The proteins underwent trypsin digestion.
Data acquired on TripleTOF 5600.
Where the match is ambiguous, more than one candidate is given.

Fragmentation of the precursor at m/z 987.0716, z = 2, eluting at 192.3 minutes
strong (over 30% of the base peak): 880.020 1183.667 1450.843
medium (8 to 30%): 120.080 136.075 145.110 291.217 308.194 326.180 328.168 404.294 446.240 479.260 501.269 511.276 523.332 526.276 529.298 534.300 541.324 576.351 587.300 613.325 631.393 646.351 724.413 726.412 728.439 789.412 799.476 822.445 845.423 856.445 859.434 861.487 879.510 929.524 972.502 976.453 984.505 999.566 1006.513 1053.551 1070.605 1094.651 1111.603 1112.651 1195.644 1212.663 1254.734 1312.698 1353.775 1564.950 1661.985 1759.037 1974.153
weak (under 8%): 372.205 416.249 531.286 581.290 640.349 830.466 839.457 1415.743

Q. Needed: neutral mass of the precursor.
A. The expression (m/z − 1.00728) × 2 evaluates to 1972.129 Da.

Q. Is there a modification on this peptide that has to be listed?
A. Yes, list an iTRAQ 4-plex tag on the N-terminus.

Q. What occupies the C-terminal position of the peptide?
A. Arginine, written R.

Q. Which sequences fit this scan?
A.
1. (itraq4)-APPLPVAALAEALQAALGR: 0.99

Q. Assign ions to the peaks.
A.
1450.843  y15
1183.667  y12
1254.734  y13
999.566  y10
799.476  y8
1112.651  y11
308.194  int(PPL)
523.332  b4
879.510  y18^2
1353.775  y14
728.439  y7
145.110  intact tag
1094.651  y11-18

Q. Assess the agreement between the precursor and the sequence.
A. Calculated m/z: 987.0868; error: -15.4 ppm.

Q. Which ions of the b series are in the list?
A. b4.